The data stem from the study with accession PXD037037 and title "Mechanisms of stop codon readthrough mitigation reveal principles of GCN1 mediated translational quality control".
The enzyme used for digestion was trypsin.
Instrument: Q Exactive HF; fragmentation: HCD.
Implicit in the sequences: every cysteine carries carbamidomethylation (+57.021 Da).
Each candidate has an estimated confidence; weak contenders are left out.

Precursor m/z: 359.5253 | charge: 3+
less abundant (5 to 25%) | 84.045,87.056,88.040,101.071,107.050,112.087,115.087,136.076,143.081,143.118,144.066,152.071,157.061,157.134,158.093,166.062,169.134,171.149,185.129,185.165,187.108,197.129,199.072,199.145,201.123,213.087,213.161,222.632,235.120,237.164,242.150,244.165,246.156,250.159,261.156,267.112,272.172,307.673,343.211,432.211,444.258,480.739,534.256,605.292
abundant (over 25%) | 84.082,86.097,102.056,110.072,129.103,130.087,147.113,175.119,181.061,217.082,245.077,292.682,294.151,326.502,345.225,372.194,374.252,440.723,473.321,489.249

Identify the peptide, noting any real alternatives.
1. VPHEDRAPR - confident, 99%

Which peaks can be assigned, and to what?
{"y1": 175.119, "y2": 272.172, "y3": 343.211, "y4 2+": 250.159, "y5 2+": 307.673, "y6 2+": 372.194, "y7 2+": 440.723, "y7 3+": 294.151, "y8 2+": 489.249, "y8 3+": 326.502, "b2": 197.129, "y1-NH3": 158.093, "y7-NH3 2+": 432.211, "y8-NH3 2+": 480.739, "a2": 169.134, "E-H2O immonium": 84.045, "D immonium": 88.040, "E immonium": 102.056, "H immonium": 110.072, "R-NH3 immonium": 112.087}